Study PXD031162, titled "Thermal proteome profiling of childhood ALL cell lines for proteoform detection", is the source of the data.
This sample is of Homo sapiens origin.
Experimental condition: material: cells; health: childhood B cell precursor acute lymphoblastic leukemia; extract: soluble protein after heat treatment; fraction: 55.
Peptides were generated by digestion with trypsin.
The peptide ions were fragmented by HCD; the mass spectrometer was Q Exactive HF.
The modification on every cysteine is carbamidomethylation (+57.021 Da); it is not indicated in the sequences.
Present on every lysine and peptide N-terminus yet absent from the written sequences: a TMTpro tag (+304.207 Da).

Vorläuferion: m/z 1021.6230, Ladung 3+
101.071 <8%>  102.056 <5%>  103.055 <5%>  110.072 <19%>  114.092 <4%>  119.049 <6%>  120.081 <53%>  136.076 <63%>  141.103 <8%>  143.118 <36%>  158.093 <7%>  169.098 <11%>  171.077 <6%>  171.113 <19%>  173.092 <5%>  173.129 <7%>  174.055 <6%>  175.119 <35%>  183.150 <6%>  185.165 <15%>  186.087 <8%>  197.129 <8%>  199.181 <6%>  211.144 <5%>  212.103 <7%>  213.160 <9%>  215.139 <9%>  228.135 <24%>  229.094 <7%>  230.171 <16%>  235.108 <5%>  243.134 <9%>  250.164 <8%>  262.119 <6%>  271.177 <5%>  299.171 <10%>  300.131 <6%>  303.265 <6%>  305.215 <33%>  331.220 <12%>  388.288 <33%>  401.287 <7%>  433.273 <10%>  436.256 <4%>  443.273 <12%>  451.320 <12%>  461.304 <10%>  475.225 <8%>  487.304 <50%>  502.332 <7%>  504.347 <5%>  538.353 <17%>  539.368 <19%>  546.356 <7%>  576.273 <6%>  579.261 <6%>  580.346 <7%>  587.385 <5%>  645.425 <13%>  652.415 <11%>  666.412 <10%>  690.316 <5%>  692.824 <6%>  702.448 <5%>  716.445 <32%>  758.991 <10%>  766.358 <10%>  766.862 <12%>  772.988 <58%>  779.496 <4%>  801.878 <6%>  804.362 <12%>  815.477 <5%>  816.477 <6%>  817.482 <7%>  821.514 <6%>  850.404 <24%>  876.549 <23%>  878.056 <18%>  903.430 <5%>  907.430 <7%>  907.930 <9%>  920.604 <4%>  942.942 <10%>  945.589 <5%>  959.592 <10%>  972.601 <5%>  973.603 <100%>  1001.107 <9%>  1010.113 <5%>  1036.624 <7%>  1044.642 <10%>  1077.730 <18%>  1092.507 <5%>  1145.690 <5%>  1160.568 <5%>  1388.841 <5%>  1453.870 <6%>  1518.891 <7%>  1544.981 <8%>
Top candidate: QLVKPEQLPIYTAPPLQSK
How sure: 0.99
Lower-ranked matches: n/a
PTMs: only the fixed ones
Precursor mass error: +3.6 ppm
Matched intensity: 50%
Bonds covered: 17 of 18
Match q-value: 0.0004
Source protein: MICOS complex subunit MIC27 (APOOL, Q6UXV4)
Protein positions: 34-52
Neutral mass: 3061.847 Da
Residues the ladder does not order: P5-E6
Peak annotations: 101.071 = Q immonium | 102.056 = E immonium | 136.076 = Y immonium | 141.103 = int. AP-CO | 169.098 = int. AP | 173.092 = int. TA | 183.150 = int. LP-CO | 185.165 = int. LV-CO | 211.144 = int. LP | 213.160 = int. LV | 305.215 = tag ion | 433.273 = b1 | 436.256 = int. PPLQ | 451.320 = y1 | 487.304 = y6++ | 538.353 = y2 | 539.368 = b4++ | 546.356 = b2 | 645.425 = b3 | 652.415 = b6++ | 666.412 = y3 | 716.445 = b7++ | 772.988 = b8++ | 779.496 = y4 | 821.514 = b9++ | 876.549 = y5 | 878.056 = b10++ | 959.592 = b11++ | 973.603 = y6 | 1001.107 = b12-H2O++ | 1010.113 = b12++ | 1036.624 = b13-H2O++ | 1044.642 = y7 | 1077.730 = b4 | 1145.690 = y8 | 1518.891 = y11 | 1544.981 = b8